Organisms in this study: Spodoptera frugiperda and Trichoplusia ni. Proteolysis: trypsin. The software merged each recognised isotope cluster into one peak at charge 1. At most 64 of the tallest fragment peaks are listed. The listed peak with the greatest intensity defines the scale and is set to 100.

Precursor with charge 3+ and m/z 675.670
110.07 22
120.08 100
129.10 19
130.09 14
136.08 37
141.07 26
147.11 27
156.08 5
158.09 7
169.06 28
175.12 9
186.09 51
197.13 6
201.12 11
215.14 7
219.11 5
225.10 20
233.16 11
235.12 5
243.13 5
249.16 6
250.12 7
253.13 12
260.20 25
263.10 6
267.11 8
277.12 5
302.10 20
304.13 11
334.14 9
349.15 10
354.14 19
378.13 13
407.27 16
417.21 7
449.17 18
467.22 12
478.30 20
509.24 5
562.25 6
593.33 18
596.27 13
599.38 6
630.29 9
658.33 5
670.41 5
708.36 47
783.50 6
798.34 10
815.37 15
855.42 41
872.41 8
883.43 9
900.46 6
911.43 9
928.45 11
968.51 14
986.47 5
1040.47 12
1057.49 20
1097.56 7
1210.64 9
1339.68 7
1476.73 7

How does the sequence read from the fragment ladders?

The precursor, m/z 675.670 with charge state 3+, has neutral mass 2023.988 Da.

The y series goes from the C-terminus, and its starting value is water plus a proton (19.018):
y1 147.11: +128.09 = K
y2 260.20: +113.09 = L/I
y3 407.27: +147.07 = F
y4 478.30: +71.03 = A
y5 593.33: +115.03 = D
y6 708.36: +115.03 = D
y7 855.42: +147.06 = F
y8 968.51: +113.09 = L/I
y9 1097.56: +129.05 = E
y10 1210.64: +113.08 = L/I
y11 1339.68: +129.04 = E
y12 1476.73: +137.05 = H
Taking the last y ion from MH+ leaves 548.27 = a gap, left open

Here is the b series, read from the N-terminus and starting from a proton (1.007):
b2 186.09: +185.08 = a gap consistent with A + N, or G + Q
b3 349.15: +163.06 = Y
b(n) 815.37: +466.22 = a gap, left open
b(n) 928.45: +113.08 = L/I
b(n) 1057.49: +129.04 = E

Across the two ladders, b 349.15 to the complement of y 1476.73: 200.12 = a gap consistent with L/I + S, or T + V

Together the steps give [185.08 Da]Y[200.12 Da]HELELFDDAFLK, with each open stretch written as its mass. I and L are not distinguished.

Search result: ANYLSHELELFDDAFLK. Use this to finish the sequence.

185.08: AN, 185.080 by calculation
200.12: LS, 200.116 by calculation
The whole peptide comes to 2023.989 Da, against 2023.988 measured.

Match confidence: 0.99
Peak identities: 120.08 = immonium F; 186.09 = b2+; 708.36 = y6+; 855.42 = y7+; 136.08 = immonium Y; 169.06 = b2-NH3+; 147.11 = y1+; 260.20 = y2+; 110.07 = immonium H; 1057.49 = b9+; 302.10 = int. DDA; 225.10 = int. SH; 478.30 = y4+; 354.14 = int. SHE; 129.10 = y1-H2O+; 593.33 = y5+; 449.17 = int. FDDA; 407.27 = y3+; 815.37 = b7+; 968.51 = y8+; 130.09 = y1-NH3+; 378.13 = int. FDD; 1040.47 = b9-NH3+; 467.22 = int. LSHE; 928.45 = b8+; 201.12 = int. LS; 798.34 = b7-NH3+; 349.15 = b3+; 911.43 = b8-NH3+; 334.14 = int. DAF; 1210.64 = y10+; 267.11 = int. HE; 1097.56 = y9+; 158.09 = a2+; 215.14 = int. EL-CO; 1476.73 = y12+; 1339.68 = y11+; 263.10 = int. FD; 900.46 = a8+; 219.11 = int. AF; 509.24 = int. HELE; 243.13 = int. EL